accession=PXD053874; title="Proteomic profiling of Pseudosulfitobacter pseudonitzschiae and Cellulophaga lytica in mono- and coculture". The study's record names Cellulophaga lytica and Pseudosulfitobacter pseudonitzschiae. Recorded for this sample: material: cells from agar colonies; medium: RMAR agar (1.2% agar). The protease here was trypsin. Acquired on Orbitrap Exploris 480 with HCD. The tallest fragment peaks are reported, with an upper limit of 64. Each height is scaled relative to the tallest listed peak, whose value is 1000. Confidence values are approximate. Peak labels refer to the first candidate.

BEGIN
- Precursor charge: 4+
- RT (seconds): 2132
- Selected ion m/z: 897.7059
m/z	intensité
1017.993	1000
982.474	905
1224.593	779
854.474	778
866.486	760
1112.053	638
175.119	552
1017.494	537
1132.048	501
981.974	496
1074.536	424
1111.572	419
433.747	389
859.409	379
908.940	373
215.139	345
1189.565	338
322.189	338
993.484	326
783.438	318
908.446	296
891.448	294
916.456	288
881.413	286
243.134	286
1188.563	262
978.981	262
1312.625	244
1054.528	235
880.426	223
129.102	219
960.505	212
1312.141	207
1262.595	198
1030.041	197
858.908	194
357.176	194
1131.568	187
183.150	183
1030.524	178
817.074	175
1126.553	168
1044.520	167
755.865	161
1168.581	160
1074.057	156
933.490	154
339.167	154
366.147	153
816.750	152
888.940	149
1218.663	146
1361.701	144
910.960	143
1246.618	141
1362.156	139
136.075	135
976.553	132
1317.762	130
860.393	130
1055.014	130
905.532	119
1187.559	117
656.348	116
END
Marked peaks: y(1) at 175.119, y(8)(2+) at 433.747, y(6) at 656.348, b(7) at 783.438, b(8) at 854.474, y(8) at 866.486, y(18)(2+) at 910.960, y(19)(2+) at 960.505, y(20)-NH3(2+) at 1017.494, y(20)-NH3(2+) M+1 at 1017.993, y(21)(2+) at 1054.528, y(22)(2+) at 1112.053, b(25)(2+) at 1246.618, y(25)(2+) at 1262.595, b(26)(2+) at 1312.141
Leading candidate: RLAEALEAPISDVDGMVIGGHSDTGMVPLTAHATR
Certainty: probable, 90%
Modified residues: none
Molecular formula: C152H251N45O51S2
Explained intensity: 33%
Backbone bonds with an ion: 12 of 34
Observed mass: 3586.794 Da
Peptide ends: one end was not made by the enzyme
Order not shown by the fragments: R1-E7, P9-I10, S11-V13, G15-M16, I18-G25, P28-L29, T30-T34